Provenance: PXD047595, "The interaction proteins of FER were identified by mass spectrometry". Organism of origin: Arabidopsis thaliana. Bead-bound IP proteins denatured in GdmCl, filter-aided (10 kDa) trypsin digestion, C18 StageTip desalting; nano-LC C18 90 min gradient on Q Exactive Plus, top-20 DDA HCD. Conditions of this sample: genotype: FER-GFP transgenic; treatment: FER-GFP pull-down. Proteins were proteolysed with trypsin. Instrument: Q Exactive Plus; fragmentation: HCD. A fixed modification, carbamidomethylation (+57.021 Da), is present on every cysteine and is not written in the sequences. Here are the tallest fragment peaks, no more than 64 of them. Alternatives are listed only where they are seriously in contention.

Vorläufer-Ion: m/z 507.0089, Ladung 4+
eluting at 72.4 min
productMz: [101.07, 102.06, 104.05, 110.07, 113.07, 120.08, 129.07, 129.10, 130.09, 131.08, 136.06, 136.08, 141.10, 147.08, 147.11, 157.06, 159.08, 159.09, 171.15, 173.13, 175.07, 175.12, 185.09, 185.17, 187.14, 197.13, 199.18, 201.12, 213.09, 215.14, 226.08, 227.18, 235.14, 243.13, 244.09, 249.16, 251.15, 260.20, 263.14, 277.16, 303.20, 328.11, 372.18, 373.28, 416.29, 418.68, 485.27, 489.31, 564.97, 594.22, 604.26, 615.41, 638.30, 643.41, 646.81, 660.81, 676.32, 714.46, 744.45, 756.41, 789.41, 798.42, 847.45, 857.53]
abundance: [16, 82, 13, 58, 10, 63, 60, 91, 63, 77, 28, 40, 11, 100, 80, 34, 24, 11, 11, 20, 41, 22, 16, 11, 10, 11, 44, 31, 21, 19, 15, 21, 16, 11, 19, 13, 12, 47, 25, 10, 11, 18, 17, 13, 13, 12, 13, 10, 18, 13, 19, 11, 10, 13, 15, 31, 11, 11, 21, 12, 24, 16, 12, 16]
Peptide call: SSSAPDDEHNKIEELLLK
Certainty: 0.99
Chemical formula: C86H141N23O33
Calculated mass: 2024.0062 Da
Share of listed intensity explained: 48%
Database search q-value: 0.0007
Peptide ends: one end was not made by the enzyme
Order taken from the database: S3-A4, D6-K11, E14-L15
What each peak is:
| m/z | ion |
|---|---|
| 102.06 | Imm-E |
| 110.07 | Imm-H |
| 129.10 | y1-H2O |
| 130.09 | y1-NH3 |
| 147.08 | a2 |
| 147.11 | y1 |
| 157.06 | b2-H2O |
| 175.07 | b2 |
| 187.14 | y3²⁺ |
| 244.09 | b3-H2O |
| 260.20 | y2 |
| 328.11 | PDD internal |
| 372.18 | IEE internal |
| 373.28 | y3 |
| 485.27 | NKIE internal |
| 564.97 | y14³⁺ |
| 594.22 | PDDEH internal |
| 615.41 | y5 |
| 744.45 | y6 |
| 789.41 | y13-H2O²⁺ |
| 798.42 | y13²⁺ |
| 857.53 | y7 |